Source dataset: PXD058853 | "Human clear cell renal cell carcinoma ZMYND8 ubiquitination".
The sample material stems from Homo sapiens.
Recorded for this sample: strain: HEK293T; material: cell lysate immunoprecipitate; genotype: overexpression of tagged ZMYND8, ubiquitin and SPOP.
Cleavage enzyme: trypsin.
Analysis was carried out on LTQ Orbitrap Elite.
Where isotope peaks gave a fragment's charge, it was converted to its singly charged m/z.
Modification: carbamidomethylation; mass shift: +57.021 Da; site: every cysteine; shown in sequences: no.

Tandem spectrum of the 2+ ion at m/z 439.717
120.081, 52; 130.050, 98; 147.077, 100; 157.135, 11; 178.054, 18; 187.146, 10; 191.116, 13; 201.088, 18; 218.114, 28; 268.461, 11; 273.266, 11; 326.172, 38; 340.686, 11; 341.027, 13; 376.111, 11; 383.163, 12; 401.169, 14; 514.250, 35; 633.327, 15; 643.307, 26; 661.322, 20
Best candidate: SPSELFAQ
Estimated confidence: near certain, 98%
Theoretical neutral mass: 877.4181 Da | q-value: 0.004 | From protein: Thyroid hormone receptor-associated protein 3 (THRAP3, Q9Y2W1) | Specificity: one end was not made by the enzyme
Peak assignments:
147.077: y1+
218.114: y2+
401.169: b4+
514.250: b5+
661.322: b6+
130.050: y1-NH3+
201.088: y2-NH3+
383.163: b4-H2O+
643.307: b6-H2O+
633.327: a6+
120.081: Imm-F